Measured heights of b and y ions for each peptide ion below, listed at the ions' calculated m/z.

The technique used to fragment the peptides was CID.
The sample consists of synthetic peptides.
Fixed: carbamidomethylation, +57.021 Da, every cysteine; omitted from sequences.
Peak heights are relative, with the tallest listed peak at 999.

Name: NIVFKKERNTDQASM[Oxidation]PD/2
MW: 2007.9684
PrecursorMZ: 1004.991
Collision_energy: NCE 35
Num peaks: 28
327.2027 14 b3
378.1329 14 y3
465.1650 29 y4
536.2021 14 y5
565.3275 14 b9 2+
664.2607 71 y6
730.4610 29 b6
737.3940 43 b12 2+
768.3596 29 y13 2+
772.9126 171 b13 2+
816.4286 114 b14 2+
841.8938 43 y14 2+
859.5036 71 b7
880.3353 57 y8
889.9464 999 b15 2+
891.4280 100 y15 2+
938.4727 128 b16 2+
947.9700 400 y16 2+
1015.6047 57 b8
1129.6477 43 b9
1150.4794 57 y10
1279.5220 86 y11
1345.7223 414 b11
1407.6169 86 y12
1473.7809 43 b12
1544.8180 71 b13
1631.8500 71 b14
1682.7803 29 y14

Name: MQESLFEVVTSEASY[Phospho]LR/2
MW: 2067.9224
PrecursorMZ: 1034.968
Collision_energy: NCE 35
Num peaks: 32
389.1489 30 b3
476.1810 20 b4
531.2327 100 y3
589.2650 60 b5
602.7841 20 y10 2+
618.2647 180 y4
689.3018 300 y5
736.3334 60 b6
740.8396 10 y12 2+
797.3817 10 y13 2+
818.3444 150 y6
840.8976 10 y14 2+
865.3760 120 b7
905.3765 559 y7
964.4445 270 b8
969.4482 50 y16 2+
1006.4241 999 y8
1063.5128 200 b9
1105.4926 649 y9
1164.5605 130 b10
1204.5609 360 y10
1251.5925 60 b11
1333.6035 250 y11
1380.6351 40 b12
1451.6722 80 b13
1480.6720 360 y12
1538.7043 40 b14
1593.7560 50 y13
1680.7881 70 y14
1781.7340 40 b15
1809.8307 20 y15
1894.8180 30 b16

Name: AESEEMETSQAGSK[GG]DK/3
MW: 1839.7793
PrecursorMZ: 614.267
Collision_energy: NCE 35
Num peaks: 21
201.0870 70 b2
262.1397 10 y2
288.1190 10 b3
360.1878 20 y6 2+
424.2170 10 y7 2+
467.7331 30 y8 2+
504.2776 20 y3
518.2569 40 y9 2+
546.2042 20 b5
582.7782 50 y10 2+
591.3097 50 y4
648.3311 200 y5
677.2447 20 b6
712.8198 70 y12 2+
719.3682 70 y6
777.3411 100 y13 2+
806.2873 20 b7
820.8571 999 y14 2+
847.4268 10 y7
847.8441 20 b15 2+
885.3784 40 y15 2+

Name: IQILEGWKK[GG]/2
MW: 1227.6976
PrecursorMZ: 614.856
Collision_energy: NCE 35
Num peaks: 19
242.1499 589 b2
261.1557 160 y1
355.2340 500 b3
389.2507 210 y2
437.7427 20 y6 2+
468.3181 200 b4
484.7818 30 b8 2+
494.2847 60 y7 2+
558.3140 220 y8 2+
575.3300 180 y3
597.3607 639 b5
632.3514 759 y4
654.3821 60 b6
761.3940 659 y5
840.4614 170 b7
874.4781 769 y6
968.5564 90 b8
987.5622 999 y7
1115.6207 10 y8

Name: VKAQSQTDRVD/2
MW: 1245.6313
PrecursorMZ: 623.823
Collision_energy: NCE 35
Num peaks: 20
228.1707 130 b2
299.2078 40 b3
389.2143 280 y3
427.2664 20 b4
474.7227 30 y8 2+
504.2412 50 y4
507.7700 300 b9 2+
510.2412 30 y9 2+
514.2984 90 b5
557.3042 749 b10 2+
574.2888 380 y10 2+
605.2889 330 y5
642.3569 40 b6
733.3475 120 y6
743.4046 20 b7
820.3795 350 y7
858.4316 220 b8
948.4381 220 y8
1019.4752 999 y9
1113.6011 10 b10

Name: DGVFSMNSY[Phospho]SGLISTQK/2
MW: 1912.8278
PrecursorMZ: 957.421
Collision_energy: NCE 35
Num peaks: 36
272.1241 20 b3
275.1714 10 y2
376.2191 110 y3
417.2400 20 y8 2+
419.1925 80 b4
463.2511 739 y4
506.2245 50 b5
538.7548 20 y9 2+
576.3351 350 y5
582.2708 60 y10 2+
637.2650 60 b6
639.2923 20 y11 2+
689.4192 180 y6
704.8126 70 y12 2+
746.4407 210 y7
748.3286 599 y13 2+
751.3079 100 b7
821.8628 999 y14 2+
833.4727 490 y8
838.3400 80 b8
871.3970 90 y15 2+
899.9077 150 y16 2+
1076.5023 280 y9
1081.3696 90 b9
1163.5344 460 y10
1168.4016 140 b10
1225.4231 60 b11
1277.5773 699 y11
1338.5072 210 b12
1408.6178 250 y12
1451.5913 599 b13
1495.6498 899 y13
1538.6233 70 b14
1639.6710 20 b15
1642.7183 60 y14
1767.7295 50 b16